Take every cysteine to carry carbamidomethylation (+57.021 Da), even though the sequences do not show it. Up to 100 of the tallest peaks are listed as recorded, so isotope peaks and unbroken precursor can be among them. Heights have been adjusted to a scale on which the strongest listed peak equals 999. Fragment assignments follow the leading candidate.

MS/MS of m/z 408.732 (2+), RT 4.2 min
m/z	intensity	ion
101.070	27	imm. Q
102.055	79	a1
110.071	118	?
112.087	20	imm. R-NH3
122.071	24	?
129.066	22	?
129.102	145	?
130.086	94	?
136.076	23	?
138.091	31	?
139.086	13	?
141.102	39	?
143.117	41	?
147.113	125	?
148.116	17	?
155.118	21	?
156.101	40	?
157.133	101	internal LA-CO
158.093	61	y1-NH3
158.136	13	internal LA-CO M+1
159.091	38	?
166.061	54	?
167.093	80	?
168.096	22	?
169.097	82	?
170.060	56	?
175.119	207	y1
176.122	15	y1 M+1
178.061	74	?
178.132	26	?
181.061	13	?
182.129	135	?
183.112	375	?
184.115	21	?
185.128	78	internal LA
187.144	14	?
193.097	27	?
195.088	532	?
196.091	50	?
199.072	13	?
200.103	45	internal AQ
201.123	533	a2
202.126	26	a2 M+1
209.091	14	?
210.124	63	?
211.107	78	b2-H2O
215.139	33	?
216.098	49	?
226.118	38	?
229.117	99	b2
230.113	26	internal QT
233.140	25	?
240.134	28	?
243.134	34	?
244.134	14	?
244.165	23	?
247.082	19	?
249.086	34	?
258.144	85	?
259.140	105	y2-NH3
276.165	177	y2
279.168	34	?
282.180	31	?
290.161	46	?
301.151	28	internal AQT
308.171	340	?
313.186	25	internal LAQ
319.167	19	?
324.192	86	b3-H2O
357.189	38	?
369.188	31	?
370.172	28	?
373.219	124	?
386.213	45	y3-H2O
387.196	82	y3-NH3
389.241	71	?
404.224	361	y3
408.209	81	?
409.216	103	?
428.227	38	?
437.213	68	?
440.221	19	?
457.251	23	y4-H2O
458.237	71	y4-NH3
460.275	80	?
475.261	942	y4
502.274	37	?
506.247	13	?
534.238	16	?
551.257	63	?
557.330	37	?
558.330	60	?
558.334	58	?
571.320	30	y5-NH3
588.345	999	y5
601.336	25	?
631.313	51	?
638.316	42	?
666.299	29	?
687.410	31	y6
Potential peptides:
- EVLAQTR 99%
Modifications: none
Formula: C34H61N11O12
Share of listed intensity explained: 50%
Residues whose order the peaks leave open: none

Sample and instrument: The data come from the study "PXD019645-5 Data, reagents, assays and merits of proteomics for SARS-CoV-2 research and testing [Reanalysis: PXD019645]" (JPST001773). The digest was prepared with trypsin. The instrument in this experiment was Orbitrap Fusion Lumos.